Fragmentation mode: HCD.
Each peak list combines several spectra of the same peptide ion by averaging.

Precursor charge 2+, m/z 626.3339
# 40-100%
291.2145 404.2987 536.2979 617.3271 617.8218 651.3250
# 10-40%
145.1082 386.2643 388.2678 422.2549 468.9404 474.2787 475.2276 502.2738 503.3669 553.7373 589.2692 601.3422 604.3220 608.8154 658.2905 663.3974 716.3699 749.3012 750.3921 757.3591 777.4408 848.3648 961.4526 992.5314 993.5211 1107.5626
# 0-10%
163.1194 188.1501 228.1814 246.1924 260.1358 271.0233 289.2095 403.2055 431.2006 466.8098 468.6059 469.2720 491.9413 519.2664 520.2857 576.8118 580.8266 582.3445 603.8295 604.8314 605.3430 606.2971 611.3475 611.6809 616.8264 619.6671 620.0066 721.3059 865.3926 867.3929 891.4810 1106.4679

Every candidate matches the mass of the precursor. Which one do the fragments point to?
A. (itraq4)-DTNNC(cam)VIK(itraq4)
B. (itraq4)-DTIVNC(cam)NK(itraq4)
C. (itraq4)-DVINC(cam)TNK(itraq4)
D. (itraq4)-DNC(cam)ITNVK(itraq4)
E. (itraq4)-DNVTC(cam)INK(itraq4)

Choose A, (itraq4)-DTNNC(cam)VIK(itraq4).

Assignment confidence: 99%
Ion assignments: 145.1082 = intact tag; 260.1358 = b1; 291.2145 = y1; 404.2987 = y2; 475.2276 = b3; 503.3669 = y3; 589.2692 = b4; 617.3271 = parent-H2O++; 617.8218 = parent-NH3++; 663.3974 = y4; 721.3059 = a5; 749.3012 = b5; 777.4408 = y5; 848.3648 = b6; 891.4810 = y6; 961.4526 = b7; 992.5314 = y7; 993.5211 = y7 M+1